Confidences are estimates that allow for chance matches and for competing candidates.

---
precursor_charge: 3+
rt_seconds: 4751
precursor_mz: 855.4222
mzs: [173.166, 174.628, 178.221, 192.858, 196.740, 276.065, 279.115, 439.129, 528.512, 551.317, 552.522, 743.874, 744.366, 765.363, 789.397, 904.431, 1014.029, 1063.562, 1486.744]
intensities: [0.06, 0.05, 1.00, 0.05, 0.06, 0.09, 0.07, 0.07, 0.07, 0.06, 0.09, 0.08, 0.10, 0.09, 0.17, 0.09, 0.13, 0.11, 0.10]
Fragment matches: {"1486.744": "y13", "743.874": "y13++", "1014.029": "y18++", "1063.562": "y19++", "276.065": "b2", "439.129": "b3"}
Rank 1: DC(cam)YVLSQLVGEK(gg)GHVTGIDMTK
Conf.: 55%
Competing matches: anything else, 45%

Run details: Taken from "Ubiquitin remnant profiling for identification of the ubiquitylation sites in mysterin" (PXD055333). The specimen is from Homo sapiens. Experimental condition: strain: HEK293T; material: cells; genotype: mysterin RING finger and ATPase mutant (H4014N/K2426A/K2775A) overexpression; extract: K-ε-GG ubiquitin remnant peptide enrichment. Digestion enzyme: trypsin. Acquisition: HCD on Orbitrap Fusion Lumos.